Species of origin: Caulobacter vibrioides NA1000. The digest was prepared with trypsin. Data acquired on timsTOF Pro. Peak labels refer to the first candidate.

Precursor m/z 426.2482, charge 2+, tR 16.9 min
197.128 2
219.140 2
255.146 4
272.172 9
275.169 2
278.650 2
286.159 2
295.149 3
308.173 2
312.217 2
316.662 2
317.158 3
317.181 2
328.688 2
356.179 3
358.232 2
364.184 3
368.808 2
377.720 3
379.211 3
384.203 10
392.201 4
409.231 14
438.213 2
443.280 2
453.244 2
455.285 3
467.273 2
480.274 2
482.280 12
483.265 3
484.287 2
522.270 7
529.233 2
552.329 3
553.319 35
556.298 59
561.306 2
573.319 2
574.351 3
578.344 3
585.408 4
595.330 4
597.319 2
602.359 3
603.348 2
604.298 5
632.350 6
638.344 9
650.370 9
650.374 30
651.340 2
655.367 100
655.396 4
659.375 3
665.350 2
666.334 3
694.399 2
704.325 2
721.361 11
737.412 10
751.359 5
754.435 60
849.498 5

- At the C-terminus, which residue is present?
  Arginine, written R.

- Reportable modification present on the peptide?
  No, none.

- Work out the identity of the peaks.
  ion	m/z
y2 +PR	272.17
y3 +H	409.23
y4 +F	556.30
y4(2+)	278.65
y5 +V	655.37
y6 +V	754.44
y6(2+)	377.72
b2 +PV	197.13
y2-NH3	255.15
y3-NH3	392.20
y5-NH3	638.34
y6-NH3	737.41
internal-VFH	384.20

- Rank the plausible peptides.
  PVVFHPR
Reliability: high

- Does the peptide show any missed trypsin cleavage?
  None were missed.

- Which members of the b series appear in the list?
  b2.

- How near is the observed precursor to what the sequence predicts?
  A theoretical m/z of 426.2480 puts the error at +0.6 ppm.